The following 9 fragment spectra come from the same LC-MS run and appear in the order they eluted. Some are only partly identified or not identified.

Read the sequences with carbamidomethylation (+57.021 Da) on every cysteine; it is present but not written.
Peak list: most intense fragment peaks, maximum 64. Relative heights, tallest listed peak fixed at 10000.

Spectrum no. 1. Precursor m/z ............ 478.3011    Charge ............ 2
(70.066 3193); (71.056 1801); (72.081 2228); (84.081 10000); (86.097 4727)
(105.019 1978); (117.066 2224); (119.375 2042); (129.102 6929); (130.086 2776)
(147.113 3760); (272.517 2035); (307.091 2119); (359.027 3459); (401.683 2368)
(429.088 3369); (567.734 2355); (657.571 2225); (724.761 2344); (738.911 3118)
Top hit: unassigned

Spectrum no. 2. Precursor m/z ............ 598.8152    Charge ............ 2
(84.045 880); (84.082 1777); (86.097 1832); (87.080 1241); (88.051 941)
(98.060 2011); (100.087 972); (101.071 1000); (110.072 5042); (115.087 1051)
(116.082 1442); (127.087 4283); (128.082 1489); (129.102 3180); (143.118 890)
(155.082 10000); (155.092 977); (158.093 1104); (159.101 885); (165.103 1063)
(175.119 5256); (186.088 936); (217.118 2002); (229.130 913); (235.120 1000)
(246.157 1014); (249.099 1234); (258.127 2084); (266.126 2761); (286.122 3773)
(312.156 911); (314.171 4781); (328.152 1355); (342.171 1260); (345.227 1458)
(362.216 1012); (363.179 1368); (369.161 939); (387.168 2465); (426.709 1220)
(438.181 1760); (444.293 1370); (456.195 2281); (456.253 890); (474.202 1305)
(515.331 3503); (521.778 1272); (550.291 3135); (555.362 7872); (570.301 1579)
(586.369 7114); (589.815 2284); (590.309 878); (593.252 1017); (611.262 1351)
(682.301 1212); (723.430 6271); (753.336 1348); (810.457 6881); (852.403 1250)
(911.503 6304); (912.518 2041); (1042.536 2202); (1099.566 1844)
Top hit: unidentified

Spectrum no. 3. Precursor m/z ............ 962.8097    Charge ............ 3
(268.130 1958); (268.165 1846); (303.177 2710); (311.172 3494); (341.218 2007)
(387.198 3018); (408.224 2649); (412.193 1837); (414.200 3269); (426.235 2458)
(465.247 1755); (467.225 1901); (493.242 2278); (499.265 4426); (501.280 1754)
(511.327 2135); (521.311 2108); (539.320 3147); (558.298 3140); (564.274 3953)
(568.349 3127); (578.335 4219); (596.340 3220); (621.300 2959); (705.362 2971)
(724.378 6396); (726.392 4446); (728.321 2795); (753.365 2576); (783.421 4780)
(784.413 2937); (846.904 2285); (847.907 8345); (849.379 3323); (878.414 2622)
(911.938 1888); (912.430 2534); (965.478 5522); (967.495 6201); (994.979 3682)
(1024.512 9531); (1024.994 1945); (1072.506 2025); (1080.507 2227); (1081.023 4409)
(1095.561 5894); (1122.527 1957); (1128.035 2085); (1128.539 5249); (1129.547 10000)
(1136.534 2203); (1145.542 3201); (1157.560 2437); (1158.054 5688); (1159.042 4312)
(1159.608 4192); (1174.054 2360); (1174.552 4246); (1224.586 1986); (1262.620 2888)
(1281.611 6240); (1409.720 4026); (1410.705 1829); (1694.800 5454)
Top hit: unassigned

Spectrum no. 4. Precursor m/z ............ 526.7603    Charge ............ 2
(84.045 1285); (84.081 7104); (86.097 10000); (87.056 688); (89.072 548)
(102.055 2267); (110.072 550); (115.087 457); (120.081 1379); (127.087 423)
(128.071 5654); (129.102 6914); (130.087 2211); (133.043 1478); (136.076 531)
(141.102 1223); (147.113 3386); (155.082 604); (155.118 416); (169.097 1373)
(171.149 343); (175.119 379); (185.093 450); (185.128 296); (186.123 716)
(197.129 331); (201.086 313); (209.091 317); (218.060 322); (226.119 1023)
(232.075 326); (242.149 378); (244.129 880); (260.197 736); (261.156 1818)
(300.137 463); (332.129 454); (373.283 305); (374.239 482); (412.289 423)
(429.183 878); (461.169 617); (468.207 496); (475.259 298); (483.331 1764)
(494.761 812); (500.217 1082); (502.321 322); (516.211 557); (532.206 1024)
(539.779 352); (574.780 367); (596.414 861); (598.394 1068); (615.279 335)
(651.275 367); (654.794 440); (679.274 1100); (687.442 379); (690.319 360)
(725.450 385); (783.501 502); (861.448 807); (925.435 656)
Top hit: MAVDDFNLK 35%
Peak labels: 147.113 [y1], 260.197 [y2], 374.239 [y3], 261.156 [y4++], 532.206 [b5], 679.274 [b6], 129.102 [y1-H2O], 130.087 [y1-NH3], 651.275 [a6], 84.081 [imm(K-NH3)], 86.097 [imm(L/I)], 87.056 [imm(N)], 120.081 [imm(F)]

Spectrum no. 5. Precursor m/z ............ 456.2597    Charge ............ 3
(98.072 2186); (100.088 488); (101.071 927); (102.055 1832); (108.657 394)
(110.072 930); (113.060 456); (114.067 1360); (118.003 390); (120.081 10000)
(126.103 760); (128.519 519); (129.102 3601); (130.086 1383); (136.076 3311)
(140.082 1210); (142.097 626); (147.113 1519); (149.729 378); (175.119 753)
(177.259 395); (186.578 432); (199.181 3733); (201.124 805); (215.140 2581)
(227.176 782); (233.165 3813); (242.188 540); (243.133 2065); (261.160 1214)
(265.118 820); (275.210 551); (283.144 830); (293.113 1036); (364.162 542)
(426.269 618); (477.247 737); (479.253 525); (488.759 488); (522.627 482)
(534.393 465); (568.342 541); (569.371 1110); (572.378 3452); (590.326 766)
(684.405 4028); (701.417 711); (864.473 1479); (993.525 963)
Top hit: FLLEYEPSLKK 98%
Modified residues: none; Error: +2.1 ppm; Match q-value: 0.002
Peak labels: 147.113 [y1], 275.210 [y2], 572.378 [y5], 701.417 [y6], 864.473 [y7], 993.525 [y8], 261.160 [b2], 129.102 [y1-H2O], 130.086 [y1-NH3], 488.759 [y8-NH3++], 233.165 [a2], 199.181 [LL-CO internal], 201.124 [SL internal], 215.140 [LE-CO internal], 227.176 [LL internal], 242.188 [LK internal], 243.133 [LE internal], 265.118 [EY-CO internal], 293.113 [EY internal], 426.269 [PSLK internal], 102.055 [imm(E)], 120.081 [imm(F)], 136.076 [imm(Y)]

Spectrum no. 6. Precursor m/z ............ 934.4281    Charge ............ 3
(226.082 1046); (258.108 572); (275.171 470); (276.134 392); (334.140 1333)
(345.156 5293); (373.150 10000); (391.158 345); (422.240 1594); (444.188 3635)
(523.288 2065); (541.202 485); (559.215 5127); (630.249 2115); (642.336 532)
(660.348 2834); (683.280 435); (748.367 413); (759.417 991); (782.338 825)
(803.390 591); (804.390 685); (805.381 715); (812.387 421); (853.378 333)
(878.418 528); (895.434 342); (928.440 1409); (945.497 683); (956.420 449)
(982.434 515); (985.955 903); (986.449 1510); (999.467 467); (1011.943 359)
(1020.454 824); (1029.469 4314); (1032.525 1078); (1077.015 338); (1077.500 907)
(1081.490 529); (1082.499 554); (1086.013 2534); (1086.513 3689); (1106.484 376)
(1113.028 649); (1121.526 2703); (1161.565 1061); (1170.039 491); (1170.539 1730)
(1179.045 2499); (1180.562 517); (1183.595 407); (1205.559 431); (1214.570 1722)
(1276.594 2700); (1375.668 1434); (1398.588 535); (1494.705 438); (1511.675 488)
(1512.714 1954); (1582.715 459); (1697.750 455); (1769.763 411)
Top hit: no reliable match

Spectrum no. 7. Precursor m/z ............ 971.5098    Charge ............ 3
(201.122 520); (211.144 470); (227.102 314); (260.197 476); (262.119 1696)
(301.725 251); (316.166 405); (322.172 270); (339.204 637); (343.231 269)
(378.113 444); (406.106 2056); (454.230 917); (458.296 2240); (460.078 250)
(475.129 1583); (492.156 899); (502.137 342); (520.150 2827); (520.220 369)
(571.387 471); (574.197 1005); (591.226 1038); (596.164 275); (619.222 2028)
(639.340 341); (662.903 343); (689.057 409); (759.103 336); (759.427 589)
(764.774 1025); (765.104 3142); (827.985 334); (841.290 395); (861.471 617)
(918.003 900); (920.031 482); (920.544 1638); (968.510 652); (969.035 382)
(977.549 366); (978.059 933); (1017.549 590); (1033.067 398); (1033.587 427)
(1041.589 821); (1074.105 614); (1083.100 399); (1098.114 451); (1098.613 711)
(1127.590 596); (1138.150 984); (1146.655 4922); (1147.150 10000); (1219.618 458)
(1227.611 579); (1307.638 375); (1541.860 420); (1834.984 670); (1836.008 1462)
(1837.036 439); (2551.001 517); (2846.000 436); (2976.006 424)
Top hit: not identified

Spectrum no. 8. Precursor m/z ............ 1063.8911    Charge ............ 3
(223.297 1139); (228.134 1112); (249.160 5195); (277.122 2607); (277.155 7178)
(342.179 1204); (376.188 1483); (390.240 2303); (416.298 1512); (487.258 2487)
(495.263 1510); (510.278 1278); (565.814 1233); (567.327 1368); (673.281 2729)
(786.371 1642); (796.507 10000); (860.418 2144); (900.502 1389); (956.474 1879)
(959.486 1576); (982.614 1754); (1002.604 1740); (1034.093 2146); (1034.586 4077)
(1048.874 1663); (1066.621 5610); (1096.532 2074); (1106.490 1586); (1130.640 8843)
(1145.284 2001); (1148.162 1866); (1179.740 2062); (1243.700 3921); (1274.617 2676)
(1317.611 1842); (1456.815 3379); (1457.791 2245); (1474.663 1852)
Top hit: not identified

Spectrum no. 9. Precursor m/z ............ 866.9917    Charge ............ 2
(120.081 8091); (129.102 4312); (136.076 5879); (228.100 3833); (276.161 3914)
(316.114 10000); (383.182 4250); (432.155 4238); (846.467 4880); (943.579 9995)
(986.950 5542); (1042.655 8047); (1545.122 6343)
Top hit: EADVYIVIAVTGIIEK 60%
Peak labels: 943.579 [y9], 1042.655 [y10], 316.114 [b3], 129.102 [y1-H2O], 136.076 [imm(Y)]

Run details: Species in the dataset: Anaerostipes caccae and Pseudoramibacter alactolyticus. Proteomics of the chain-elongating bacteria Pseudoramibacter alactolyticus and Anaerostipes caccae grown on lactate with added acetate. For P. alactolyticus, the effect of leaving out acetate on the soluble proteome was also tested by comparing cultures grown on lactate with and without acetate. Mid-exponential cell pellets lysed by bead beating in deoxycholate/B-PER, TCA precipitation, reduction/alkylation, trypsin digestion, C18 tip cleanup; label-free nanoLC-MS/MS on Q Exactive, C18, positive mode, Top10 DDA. The peptides come from proteins digested with trypsin. Spectra were acquired by HCD fragmentation; the instrument was Q Exactive.